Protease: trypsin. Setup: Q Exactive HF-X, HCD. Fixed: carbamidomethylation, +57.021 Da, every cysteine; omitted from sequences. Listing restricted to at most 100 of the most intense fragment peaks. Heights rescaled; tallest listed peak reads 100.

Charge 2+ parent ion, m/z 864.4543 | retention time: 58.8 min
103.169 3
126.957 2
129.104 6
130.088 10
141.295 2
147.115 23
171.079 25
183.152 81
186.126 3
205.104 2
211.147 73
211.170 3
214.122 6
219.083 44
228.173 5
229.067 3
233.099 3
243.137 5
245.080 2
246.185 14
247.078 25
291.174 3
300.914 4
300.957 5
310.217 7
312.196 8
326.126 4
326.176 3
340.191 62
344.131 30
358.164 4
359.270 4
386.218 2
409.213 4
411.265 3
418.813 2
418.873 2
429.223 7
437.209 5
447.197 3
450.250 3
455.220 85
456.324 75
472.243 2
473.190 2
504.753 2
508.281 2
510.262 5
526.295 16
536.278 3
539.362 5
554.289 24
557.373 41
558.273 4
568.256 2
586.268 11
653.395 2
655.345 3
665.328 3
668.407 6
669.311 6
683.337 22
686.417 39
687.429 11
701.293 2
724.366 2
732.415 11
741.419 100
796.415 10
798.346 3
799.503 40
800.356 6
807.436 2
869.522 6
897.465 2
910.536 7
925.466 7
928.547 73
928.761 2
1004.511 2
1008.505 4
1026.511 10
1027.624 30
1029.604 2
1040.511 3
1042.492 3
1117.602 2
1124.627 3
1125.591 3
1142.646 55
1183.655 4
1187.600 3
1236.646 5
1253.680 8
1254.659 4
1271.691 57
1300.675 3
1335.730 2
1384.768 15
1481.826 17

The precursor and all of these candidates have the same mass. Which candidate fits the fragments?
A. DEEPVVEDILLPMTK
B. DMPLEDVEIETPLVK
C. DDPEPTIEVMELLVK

B. Count the b and y ions that match: 4 for A, 18 for B and 3 for C.

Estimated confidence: 0.99
Fragment annotation:
  741.419 y13++
  455.220 int PLED
  183.152 int PL-CO
  456.324 y4
  211.147 int PL
  928.547 y8
  340.191 int PLE
  1271.691 y11
  1142.646 y10
  219.083 a2
  557.373 y5
  799.503 y7
  686.417 y6
  1027.624 y9
  344.131 b3
  247.078 b2
  554.289 int PLEDV
  147.115 y1
  683.337 int PLEDVE
  1481.826 y13
  1384.768 y12
  246.185 y2
  732.415 y13-H2O++
  586.268 b5
  130.088 y1-NH3
  312.196 int TPL
  1253.680 y11-H2O
  310.217 int PLV
  910.536 y8-H2O
  129.104 y1-H2O
  668.407 y6-H2O
  800.356 b7
  539.362 y5-H2O
  228.173 y2-H2O
  243.137 int LE
  358.164 int LED
  359.270 y3
  1254.659 y11-NH3
  411.265 int TPLV
  1042.492 b9
  1124.627 y10-H2O
  229.067 b2-H2O
  568.256 b5-H2O
  701.293 b6
  245.080 int ED